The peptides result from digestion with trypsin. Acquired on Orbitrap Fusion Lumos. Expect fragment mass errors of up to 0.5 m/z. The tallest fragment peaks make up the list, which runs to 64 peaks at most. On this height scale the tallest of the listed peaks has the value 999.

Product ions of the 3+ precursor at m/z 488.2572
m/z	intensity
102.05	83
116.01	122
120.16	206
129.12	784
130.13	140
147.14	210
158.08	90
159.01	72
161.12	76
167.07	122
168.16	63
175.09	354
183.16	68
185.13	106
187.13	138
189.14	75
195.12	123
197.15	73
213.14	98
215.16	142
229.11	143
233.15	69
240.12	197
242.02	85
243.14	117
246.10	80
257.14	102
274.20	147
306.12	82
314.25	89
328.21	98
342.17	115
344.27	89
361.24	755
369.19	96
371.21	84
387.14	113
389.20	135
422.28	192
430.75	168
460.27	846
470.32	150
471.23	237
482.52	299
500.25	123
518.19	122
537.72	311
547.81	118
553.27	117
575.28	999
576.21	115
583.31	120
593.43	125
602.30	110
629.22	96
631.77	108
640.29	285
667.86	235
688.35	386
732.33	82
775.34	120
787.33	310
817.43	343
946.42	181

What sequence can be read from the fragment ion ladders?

The precursor sits at m/z 488.2572 with charge 3+, so the neutral mass is 1461.750 Da.

y series (read from the C-terminus; start 19.018, water plus a proton):
y1 175.09: +156.07 = R
y2 274.20: +99.11 = V
y3 361.24: +87.04 = S
y4 460.27: +99.03 = V
y5 575.28: +115.01 = D
y6 688.35: +113.07 = L/I
y7 817.43: +129.08 = E
y8 946.42: +128.99 = E
Last y ion to MH+: 516.34 = a gap that this step does not resolve

b series, reading in from the N-terminus, initial value a proton (1.007):
b ion 389.20: +388.19 = a gap that this step does not resolve
b ion 775.34: +386.14 = a gap that this step does not resolve

b 389.20 plus y 946.42 differs from the neutral mass plus two protons by 128.14 = K/Q

Putting the steps together: {388.19}(K/Q)EELDVSVR. This is not a full sequence. L stands for leucine or isoleucine, which have the same mass.

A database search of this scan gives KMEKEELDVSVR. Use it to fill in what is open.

388.19 = KME (calculated 388.178)
Whole peptide: calculated 1461.750 Da, measured 1461.750.

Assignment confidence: 0.99
Assigned peaks: y1 175.09; y2 274.20; y3 361.24; y4 460.27; y5 575.28; y6 688.35; y7 817.43; y8 946.42; y9++ 537.72; y10++ 602.30; y11++ 667.86; b3 389.20; b3++ 195.12; b6 775.34; y1-NH3 158.08; y2-NH3 257.14; b2-NH3 243.14; b4-NH3 500.25; b5-NH3 629.22; precursor-H2O+++ 482.52; y5 isotope 576.21